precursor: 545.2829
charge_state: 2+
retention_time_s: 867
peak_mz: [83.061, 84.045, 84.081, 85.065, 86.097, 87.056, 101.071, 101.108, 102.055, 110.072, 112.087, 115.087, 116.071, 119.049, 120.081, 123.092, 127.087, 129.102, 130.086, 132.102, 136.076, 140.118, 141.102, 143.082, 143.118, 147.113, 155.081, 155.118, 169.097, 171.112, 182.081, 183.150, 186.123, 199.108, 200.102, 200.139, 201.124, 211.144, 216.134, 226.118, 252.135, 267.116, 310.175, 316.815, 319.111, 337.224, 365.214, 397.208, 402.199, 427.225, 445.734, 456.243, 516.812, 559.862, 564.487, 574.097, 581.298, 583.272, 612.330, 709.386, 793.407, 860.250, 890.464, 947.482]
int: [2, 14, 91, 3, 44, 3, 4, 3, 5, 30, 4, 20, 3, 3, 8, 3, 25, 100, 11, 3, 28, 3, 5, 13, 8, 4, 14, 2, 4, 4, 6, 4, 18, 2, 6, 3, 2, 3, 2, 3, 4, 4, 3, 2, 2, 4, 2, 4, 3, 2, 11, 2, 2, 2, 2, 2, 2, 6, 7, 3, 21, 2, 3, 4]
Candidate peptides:
1. AAGPPISEGKY: 99%
PTMs: none
Elemental formula: C49H76N12O16
Error: +0.9 ppm
Bond coverage: 6 of 10
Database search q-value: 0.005
Protein match: Corneodesmosin (CDSN, Q15517)
Taxon: Homo sapiens
Precursor neutral mass: 1088.551 Da
Residues whose order the peaks leave open: P5-I6, S7-G9
Peak identities: 84.081: K-NH3 immonium, 86.097: L/I immonium, 136.076: Y immonium, 793.407: y7, 115.087: a2, 84.045: E-H2O immonium, 143.082: b2, 445.734: y8 2+, 583.272: y5, 182.081: y1, 200.102: b3, 102.055: E immonium, 947.482: y9, 397.208: y7 2+, 252.135: int. GPP, 310.175: y2, 402.199: int. SEGK, 226.118: int. AGP, 890.464: y8, 101.108: K immonium

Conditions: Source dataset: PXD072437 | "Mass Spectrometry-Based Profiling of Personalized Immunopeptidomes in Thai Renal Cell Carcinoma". Sample organism: Homo sapiens. Recorded for this sample: material: kidney tumour tissue; clinical group: renal cell carcinoma; extract: HLA class I immunopeptides (W6/32 immunoprecipitation); fraction: 5. The peptides were not produced by a protease digestion step. The peptides were measured on Q Exactive HF.